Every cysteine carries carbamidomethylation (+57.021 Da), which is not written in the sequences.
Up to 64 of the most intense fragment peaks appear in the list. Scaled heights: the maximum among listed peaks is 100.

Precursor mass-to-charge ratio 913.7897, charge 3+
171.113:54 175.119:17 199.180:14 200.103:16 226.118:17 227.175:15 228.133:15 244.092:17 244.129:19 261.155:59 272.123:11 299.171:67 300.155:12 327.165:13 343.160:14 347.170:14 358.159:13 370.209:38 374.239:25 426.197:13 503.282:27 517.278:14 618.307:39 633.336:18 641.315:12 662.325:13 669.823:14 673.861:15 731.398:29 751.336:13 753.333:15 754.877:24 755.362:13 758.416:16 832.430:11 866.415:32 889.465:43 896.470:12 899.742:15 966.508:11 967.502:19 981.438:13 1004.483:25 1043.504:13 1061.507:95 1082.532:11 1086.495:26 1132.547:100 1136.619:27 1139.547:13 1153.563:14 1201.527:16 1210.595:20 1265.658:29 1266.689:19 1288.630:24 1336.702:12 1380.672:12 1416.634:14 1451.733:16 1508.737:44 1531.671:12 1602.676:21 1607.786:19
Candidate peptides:
1) AVQAFQLAHGLEADGVAGDGTLDEINK, almost certain, 99%
PTMs: none
Chemical formula: C118H187N33O42
Precursor error: -1.4 ppm
Matched intensity: 69%
Neutral mass: 2738.347 Da
Order taken from the database: A1-V2, Q6-L7, A8-H9, G10-L11, N26-K27
Fragment assignments: b2 = 171.11 | int. QA = 200.10 | int. VQ = 228.13 | int. ADG = 244.09 | y2-NH3 = 244.13 | y2 = 261.16 | int. DGV = 272.12 | b3 = 299.17 | int. GLE = 300.16 | int. ADGV = 343.16 | int. QAF = 347.17 | int. LDE = 358.16 | b4 = 370.21 | y3 = 374.24 | y4 = 503.28 | b5 = 517.28 | y5 = 618.31 | b12^2 = 633.34 | y6 = 731.40 | b15^2 = 754.88 | b7 = 758.42 | y7 = 832.43 | y8 = 889.47 | b9 = 966.51 | y9 = 1004.48 | y10-H2O = 1043.50 | y10 = 1061.51 | y11 = 1132.55 | b11 = 1136.62 | b12 = 1265.66 | y13 = 1288.63 | b13 = 1336.70 | b14 = 1451.73 | b15 = 1508.74 | b16 = 1607.79

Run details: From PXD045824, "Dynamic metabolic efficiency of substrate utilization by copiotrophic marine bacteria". The study's record names Alteromonas macleodii and Ruegeria pomeroyi DSS-3. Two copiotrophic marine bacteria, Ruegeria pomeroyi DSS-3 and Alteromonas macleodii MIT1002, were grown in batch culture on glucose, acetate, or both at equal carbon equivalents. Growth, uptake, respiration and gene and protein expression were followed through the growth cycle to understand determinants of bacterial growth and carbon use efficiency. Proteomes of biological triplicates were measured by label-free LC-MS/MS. Sample conditions: strain: DSS-3; material: cells; medium: acetate. Digestion protease: trypsin. Acquisition instrument: Orbitrap Fusion.